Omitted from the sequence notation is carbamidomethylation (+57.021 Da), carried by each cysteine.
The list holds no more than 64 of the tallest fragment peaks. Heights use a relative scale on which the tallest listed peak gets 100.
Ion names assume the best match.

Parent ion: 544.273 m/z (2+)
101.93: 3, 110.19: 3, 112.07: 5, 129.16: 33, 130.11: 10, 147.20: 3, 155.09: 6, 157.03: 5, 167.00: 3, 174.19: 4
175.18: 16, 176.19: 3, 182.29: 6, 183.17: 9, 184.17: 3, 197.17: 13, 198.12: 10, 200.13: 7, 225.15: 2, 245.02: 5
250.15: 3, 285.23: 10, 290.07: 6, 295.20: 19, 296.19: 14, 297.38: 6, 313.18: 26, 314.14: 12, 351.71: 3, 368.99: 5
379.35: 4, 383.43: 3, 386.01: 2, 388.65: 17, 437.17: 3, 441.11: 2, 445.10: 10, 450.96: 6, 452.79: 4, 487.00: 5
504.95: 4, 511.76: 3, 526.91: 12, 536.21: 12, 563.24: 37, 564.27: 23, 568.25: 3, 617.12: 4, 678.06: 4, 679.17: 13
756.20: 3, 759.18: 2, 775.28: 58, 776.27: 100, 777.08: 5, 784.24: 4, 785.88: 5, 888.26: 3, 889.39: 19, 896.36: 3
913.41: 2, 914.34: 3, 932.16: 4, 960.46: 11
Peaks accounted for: 175.18 is y1 +R | 290.07 is y2 +D | 563.24 is y5 +SGE | 775.28 is y7 +PD | 388.65 is y7^2 | 200.13 is b2 +KA | 313.18 is b3 +L | 913.41 is b9 | 157.03 is y1-18 | 183.17 is b2-17 | 295.20 is b3-18 | 896.36 is b9-17 | 285.23 is a3 | 536.21 is precursor-17^2
Matches: {"KALPDSGEDR": "99%"}
Calculated monoisotopic mass: 1086.5306 Da
Matched intensity: 35%
Bond coverage: 5 of 9
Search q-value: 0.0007
Measured neutral mass: 1086.531 Da
Residues whose order the peaks leave open: K1-A2, P4-D5, S6-E8

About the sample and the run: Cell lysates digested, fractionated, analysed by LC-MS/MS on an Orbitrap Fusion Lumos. Protein digestion was performed with trypsin. The mass spectrometer used for acquisition was Orbitrap Fusion Lumos. Fragment tolerance: 0.5 m/z.